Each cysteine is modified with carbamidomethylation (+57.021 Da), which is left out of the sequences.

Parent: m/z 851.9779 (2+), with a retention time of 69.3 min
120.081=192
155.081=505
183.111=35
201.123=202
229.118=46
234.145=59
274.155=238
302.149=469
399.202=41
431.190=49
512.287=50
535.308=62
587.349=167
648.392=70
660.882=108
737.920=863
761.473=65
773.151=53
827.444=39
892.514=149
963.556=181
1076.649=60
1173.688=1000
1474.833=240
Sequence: EVPGFPLAMLLTSISK
Assignment confidence: 0.99
PTMs: none; Matched intensity: 90%; Protein: MoaB/Mog domain-containing protein (NEZAVI_LOCUS11008, A0A9P0MTL4); Protein positions: 93-108; Organism: Nezara viridula; Order not fixed by the main ion series: E1-V2, P3-G4, P6-L7, T12-I14, S15-K16
What each peak is:
- 1173.688: y11
- 737.920: y14^2+
- 155.081: internal PG
- 302.149: internal PGF
- 1474.833: y14
- 201.123: a2
- 120.081: immonium F
- 963.556: y9
- 587.349: y11^2+
- 892.514: y8
- 660.882: y12^2+
- 648.392: y6
- 761.473: y7
- 535.308: y5
- 234.145: y2
- 512.287: internal PGFPL
- 229.118: b2
- 399.202: internal PGFP

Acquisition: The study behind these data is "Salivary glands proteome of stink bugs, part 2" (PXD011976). The specimen is from Nezara viridula. Conditions of this sample: material: salivary glands; sex and stage: mature female; extract: soluble protein extract, trypsin digest. Protease used: trypsin. Which instrument? Q Exactive Plus.